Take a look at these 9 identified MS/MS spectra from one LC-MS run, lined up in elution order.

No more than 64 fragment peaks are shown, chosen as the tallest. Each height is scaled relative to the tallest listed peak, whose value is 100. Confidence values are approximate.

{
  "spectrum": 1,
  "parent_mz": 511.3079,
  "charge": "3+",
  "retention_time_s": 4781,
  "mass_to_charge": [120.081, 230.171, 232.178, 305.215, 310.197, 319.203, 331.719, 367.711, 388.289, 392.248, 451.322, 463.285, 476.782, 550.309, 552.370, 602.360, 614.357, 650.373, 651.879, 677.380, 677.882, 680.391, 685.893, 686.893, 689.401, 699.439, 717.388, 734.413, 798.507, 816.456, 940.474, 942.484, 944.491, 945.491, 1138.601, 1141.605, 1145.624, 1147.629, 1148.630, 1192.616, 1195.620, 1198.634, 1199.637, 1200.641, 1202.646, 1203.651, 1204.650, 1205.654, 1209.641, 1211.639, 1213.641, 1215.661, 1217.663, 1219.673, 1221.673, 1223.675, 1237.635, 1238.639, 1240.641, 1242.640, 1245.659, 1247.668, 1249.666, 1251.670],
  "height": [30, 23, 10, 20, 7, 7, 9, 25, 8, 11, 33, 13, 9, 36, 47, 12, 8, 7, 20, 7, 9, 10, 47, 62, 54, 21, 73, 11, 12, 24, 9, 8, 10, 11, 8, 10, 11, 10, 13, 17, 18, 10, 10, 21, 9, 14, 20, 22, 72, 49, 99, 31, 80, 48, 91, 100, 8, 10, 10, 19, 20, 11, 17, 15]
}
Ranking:
1) [TMTpro]-SARDVFTK[TMTpro] (0.99)
Precursor error: +0.2 ppm
Source protein: Non-selective voltage-gated ion channel VDAC1 (Vdac1, Q60932)
Residues the ladder does not order: none
Assigned peaks: 120.08 is imm. F; 305.22 is intact tag; 310.20 is b3(2+); 367.71 is b4(2+); 392.25 is b1; 451.32 is y1; 463.29 is b2; 552.37 is y2; 602.36 is b3-NH3; 699.44 is y3; 717.39 is b4-NH3; 734.41 is b4; 798.51 is y4; 816.46 is b5-NH3

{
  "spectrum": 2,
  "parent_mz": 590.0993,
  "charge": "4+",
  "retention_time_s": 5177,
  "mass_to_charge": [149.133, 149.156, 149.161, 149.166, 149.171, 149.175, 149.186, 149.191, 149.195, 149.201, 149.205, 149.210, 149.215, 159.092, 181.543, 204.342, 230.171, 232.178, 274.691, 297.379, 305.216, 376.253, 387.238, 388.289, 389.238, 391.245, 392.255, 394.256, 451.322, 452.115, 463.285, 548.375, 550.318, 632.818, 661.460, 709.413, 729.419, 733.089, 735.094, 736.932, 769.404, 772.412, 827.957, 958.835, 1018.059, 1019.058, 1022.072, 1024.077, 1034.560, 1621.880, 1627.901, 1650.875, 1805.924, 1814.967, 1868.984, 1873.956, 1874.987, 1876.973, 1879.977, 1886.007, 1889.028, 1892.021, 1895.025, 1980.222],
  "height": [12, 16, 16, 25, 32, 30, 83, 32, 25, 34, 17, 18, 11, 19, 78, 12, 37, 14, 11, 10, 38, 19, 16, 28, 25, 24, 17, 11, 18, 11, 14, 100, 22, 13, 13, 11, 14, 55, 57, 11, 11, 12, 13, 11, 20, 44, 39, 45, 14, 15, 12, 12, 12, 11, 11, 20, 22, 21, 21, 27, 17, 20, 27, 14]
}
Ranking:
1) [TMTpro]-ASSWNREEK[TMTpro]IPK[TMTpro] (0.99)
Precursor error: -0.2 ppm
Source protein: Neuronal-specific septin-3 (Septin3, Q9Z1S5)
Residues the ladder does not order: W4-E8
Assigned peaks: 159.09 is imm. W; 274.69 is y2(2+); 305.22 is intact tag; 376.25 is b1; 451.32 is y1; 463.29 is b2; 548.38 is y2; 550.32 is b3; 632.82 is b8(2+); 661.46 is y3

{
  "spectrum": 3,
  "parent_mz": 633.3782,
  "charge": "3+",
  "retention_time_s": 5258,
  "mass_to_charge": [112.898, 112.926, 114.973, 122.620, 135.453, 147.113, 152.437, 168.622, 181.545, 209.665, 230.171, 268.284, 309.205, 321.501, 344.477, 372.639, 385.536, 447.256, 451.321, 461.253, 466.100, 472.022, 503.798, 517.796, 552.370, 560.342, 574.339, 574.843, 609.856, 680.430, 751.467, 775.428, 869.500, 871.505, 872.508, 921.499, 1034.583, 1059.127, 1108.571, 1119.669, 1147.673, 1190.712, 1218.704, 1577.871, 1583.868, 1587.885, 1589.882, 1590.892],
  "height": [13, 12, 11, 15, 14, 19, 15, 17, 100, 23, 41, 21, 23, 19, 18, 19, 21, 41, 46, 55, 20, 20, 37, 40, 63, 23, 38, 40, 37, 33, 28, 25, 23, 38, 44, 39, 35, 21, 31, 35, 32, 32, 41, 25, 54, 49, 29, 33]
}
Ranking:
1) [TMTpro]-TRTEELIAQTK[TMTpro] (0.99)
Precursor error: -0.1 ppm
Source protein: Neurolysin, mitochondrial (Nln, Q91YP2)
Residues the ladder does not order: T1-E5
Assigned peaks: 451.32 is y1; 461.25 is b5(2+); 517.80 is b6(2+); 552.37 is y2; 574.34 is b7(2+); 574.84 is b7(2+) M+1; 609.86 is b8(2+); 680.43 is y3; 751.47 is y4; 775.43 is b4-NH3; 921.50 is b5; 1034.58 is b6; 1119.67 is a7; 1147.67 is b7; 1190.71 is a8; 1218.70 is b8

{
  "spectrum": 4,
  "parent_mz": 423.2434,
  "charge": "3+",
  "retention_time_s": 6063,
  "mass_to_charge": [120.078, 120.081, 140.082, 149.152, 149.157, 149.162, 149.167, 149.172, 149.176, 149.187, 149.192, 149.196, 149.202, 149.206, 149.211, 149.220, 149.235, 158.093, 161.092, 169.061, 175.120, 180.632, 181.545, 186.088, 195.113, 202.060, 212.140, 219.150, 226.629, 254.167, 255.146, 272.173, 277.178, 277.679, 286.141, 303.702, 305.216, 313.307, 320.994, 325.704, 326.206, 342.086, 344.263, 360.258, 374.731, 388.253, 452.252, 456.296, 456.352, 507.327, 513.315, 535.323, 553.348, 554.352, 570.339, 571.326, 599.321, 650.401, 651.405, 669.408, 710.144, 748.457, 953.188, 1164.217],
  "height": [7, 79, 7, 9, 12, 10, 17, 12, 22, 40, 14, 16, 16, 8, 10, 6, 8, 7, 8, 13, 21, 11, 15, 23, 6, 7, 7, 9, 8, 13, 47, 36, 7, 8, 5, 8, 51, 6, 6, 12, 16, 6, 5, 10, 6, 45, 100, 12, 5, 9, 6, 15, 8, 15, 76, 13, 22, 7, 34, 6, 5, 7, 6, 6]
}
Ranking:
1) [TMTpro]-M[Oxidation]FVGQIPR (0.99)
Precursor error: +0.4 ppm
Source protein: CUGBP Elav-like family member 2 (Celf2, Q9Z0H4)
Residues the ladder does not order: Q5-I6
Assigned peaks: 120.08 is imm. F; 158.09 is y1-NH3; 175.12 is y1; 255.15 is y2-NH3; 272.17 is y2; 305.22 is intact tag; 452.25 is b1; 513.32 is y4; 535.32 is b2-CH4SO; 570.34 is y5; 571.33 is a2; 599.32 is b2; 669.41 is y6

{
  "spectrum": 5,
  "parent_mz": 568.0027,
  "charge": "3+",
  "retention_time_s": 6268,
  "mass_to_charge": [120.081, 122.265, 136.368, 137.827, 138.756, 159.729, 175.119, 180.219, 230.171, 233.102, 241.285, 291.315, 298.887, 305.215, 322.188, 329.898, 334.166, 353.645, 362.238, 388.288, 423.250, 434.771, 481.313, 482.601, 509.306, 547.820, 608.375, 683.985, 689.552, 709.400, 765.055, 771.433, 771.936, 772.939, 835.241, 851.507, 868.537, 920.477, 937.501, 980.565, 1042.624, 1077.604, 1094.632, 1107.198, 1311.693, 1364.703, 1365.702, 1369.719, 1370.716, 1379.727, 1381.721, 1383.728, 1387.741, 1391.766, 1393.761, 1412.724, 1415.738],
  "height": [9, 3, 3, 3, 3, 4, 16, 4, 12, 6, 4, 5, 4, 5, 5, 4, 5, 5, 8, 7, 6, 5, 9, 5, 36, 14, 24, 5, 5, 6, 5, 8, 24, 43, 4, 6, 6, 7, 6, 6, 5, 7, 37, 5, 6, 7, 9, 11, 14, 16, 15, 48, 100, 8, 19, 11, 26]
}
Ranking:
1) [TMTpro]-GFVPEK[TMTpro]NFR (0.99)
Precursor error: +0.2 ppm
Source protein: Thyroid hormone receptor-associated protein 3 (Thrap3, Q569Z6)
Residues the ladder does not order: P4-E5, K6-N7
Assigned peaks: 120.08 is imm. F; 175.12 is y1; 305.22 is intact tag; 322.19 is y2; 362.24 is b1; 434.77 is y4(2+); 481.31 is a2; 509.31 is b2; 547.82 is y6(2+); 608.38 is b3; 851.51 is y4-NH3; 868.54 is y4; 1077.60 is y6-NH3; 1094.63 is y6

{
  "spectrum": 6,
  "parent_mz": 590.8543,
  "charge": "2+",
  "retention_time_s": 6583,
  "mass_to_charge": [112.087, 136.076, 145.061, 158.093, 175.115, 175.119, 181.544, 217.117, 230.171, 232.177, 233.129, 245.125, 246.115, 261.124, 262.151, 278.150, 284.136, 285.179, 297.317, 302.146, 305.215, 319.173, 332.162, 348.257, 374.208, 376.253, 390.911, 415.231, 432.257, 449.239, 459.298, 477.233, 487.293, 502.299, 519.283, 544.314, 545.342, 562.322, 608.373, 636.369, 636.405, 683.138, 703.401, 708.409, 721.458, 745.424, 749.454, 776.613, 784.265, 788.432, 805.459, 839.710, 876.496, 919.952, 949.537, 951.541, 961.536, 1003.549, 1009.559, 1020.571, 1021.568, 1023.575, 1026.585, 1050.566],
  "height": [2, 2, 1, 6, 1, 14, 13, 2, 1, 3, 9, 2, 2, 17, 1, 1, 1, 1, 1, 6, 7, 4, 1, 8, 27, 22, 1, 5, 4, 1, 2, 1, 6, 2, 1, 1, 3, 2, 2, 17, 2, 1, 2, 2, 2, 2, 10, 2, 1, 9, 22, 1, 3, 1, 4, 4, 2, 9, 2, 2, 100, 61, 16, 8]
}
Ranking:
1) [TMTpro]-APYLLGSR (0.99)
Precursor error: +0.3 ppm
Source protein: Disks large-associated protein 3 (Dlgap3, Q6PFD5)
Residues the ladder does not order: none
Assigned peaks: 112.09 is imm. R-NH3; 136.08 is imm. Y; 158.09 is y1-NH3; 175.12 is y1; 245.13 is y2-NH3; 262.15 is y2; 302.15 is y3-NH3; 305.22 is intact tag; 319.17 is y3; 348.26 is a1; 374.21 is int(PYL); 376.25 is b1; 415.23 is y4-NH3; 432.26 is y4; 487.29 is int(PYLL); 544.31 is int(PYLLG); 545.34 is y5; 608.37 is a3; 636.37 is b3; 708.41 is y6; 721.46 is a4; 749.45 is b4; 788.43 is y7-NH3; 805.46 is y7

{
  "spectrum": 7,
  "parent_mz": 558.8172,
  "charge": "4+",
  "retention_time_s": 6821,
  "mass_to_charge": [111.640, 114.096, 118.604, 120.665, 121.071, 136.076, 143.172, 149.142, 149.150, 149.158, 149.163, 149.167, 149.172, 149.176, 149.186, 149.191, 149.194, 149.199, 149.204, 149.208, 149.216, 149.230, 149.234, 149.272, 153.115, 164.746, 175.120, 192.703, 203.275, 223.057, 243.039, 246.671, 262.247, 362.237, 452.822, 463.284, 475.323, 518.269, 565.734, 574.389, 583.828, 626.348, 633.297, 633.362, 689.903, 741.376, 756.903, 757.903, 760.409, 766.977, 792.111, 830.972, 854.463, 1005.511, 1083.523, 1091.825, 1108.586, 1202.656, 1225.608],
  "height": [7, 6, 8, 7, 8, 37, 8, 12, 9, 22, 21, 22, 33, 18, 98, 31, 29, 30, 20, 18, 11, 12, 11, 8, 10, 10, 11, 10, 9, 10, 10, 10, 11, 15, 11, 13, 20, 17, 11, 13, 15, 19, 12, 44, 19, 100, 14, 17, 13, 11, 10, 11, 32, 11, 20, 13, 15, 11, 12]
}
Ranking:
1) [TMTpro]-GTYDILVTK[TMTpro]DNQTR (0.99)
Precursor error: -0.4 ppm
Source protein: cAMP-dependent protein kinase type II-alpha regulatory subunit (Prkar2a, P12367)
Residues the ladder does not order: T8-K9, N11-T13
Assigned peaks: 136.08 is imm. Y; 175.12 is y1; 362.24 is b1; 463.28 is b2; 518.27 is y4; 583.83 is y7(2+); 626.35 is b3; 633.30 is y5; 633.36 is y8(2+); 689.90 is y9(2+); 741.38 is b4; 854.46 is b5

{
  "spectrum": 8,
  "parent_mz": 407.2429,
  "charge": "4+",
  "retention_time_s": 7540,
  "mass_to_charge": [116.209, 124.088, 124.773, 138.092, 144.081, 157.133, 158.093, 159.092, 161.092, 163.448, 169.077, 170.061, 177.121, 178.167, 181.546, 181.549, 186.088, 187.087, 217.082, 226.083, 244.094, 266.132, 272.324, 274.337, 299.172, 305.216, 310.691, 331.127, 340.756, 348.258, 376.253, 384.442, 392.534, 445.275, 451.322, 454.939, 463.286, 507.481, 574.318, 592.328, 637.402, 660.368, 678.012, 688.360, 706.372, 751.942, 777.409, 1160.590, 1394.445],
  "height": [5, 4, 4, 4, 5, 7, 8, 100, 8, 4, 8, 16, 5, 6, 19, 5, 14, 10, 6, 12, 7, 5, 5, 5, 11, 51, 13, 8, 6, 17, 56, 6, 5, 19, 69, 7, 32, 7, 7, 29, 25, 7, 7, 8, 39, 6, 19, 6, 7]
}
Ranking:
1) [TMTpro]-ASENAIVWK[TMTpro] (0.99)
Precursor error: -0.5 ppm
Source protein: AP-2 complex subunit mu (Ap2m1, P84091)
Residues the ladder does not order: I6-V7
Assigned peaks: 158.09 is int(NA-CO); 159.09 is imm. W; 186.09 is int(NA); 217.08 is int(SE); 226.08 is int(EN-H2O); 244.09 is int(EN); 299.17 is int(NAI); 305.22 is intact tag; 310.69 is y2-NH3(2+); 331.13 is int(SEN); 348.26 is a1; 376.25 is b1; 445.28 is b2-H2O; 451.32 is y1; 463.29 is b2; 574.32 is b3-H2O; 592.33 is b3; 637.40 is y2; 688.36 is b4-H2O; 706.37 is b4; 777.41 is b5

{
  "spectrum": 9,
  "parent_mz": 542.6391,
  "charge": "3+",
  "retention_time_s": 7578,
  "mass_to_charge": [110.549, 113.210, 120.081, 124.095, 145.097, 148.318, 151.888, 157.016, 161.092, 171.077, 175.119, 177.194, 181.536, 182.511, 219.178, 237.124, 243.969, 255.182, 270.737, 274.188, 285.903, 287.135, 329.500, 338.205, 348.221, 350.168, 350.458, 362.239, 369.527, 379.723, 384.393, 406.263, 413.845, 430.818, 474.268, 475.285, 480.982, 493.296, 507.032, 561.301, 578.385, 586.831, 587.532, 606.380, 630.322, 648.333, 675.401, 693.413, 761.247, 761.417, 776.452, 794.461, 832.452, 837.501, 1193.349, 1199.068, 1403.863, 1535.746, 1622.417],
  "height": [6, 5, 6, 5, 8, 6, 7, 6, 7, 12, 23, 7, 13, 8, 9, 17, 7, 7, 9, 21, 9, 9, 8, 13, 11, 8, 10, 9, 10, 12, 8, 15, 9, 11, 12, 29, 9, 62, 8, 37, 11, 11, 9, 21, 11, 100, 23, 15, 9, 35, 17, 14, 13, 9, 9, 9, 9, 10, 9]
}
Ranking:
1) [TMTpro]-TSLSTALSSGLER (0.99)
Precursor error: -0.1 ppm
Source protein: Rab11 family-interacting protein 5 (Rab11fip5, Q8R361)
Residues the ladder does not order: G10-E12
Assigned peaks: 175.12 is y1; 287.14 is y2-NH3; 406.26 is b1; 474.27 is y4; 475.29 is b2-H2O; 493.30 is b2; 561.30 is y5; 578.39 is a3; 606.38 is b3; 630.32 is y6-H2O; 648.33 is y6; 675.40 is b4-H2O; 693.41 is b4; 761.42 is y7; 776.45 is b5-H2O; 794.46 is b5; 832.45 is y8

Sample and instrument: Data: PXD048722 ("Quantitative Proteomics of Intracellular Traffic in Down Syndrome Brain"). Organism of origin: Mus musculus. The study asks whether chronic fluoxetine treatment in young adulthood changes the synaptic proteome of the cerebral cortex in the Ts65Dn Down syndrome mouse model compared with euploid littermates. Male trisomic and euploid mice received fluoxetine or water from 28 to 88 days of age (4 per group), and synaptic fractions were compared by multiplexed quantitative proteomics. Cortex synaptic (Triton-insoluble) fraction; urea/thiourea extraction, barocycler trypsin digestion, TMTpro 16plex labelling, high-pH reversed-phase fractionation with concatenation; nanoLC C18 on Orbitrap Eclipse with FAIMS (CV -45/-60/-75), HCD MS2. Sample conditions: strain: Ts65Dn x B6C3F1 offspring; material: cerebral cortex synaptic fraction; extract: Triton-insoluble synaptic fraction. The protease here was trypsin.